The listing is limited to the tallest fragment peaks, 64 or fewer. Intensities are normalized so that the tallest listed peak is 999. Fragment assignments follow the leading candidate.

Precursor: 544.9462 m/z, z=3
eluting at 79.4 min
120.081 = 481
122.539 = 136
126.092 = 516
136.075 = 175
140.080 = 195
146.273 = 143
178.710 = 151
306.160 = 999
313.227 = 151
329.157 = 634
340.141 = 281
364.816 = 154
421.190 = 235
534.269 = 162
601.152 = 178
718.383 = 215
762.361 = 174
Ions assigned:
| m/z | ion |
|---|---|
| 306.160 | y2 +MR |
| 421.190 | y3 +D |
| 534.269 | y4 +L |
| 718.383 | y6 +AL |
| 340.141 | b3 +MAH |
| 126.092 | imm. K(ac)-NH3 |
| 136.075 | imm. Y |
Rank 1: MAHYLEK[+42.0106]ALLDMR [90%]
PTMs: acetylation on K7 | Elemental formula: C72H117N19O20S2 | Calculated monoisotopic mass: 1631.8164 Da | Precursor error: +0.2 ppm | Matched intensity: 52% | Order taken from the database: M1-H3, Y4-K7, A8-L9, M12-R13

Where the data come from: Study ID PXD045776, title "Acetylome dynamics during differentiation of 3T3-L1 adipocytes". Organism of origin: Mus musculus. Cleaved with trypsin. Run on Q Exactive HF.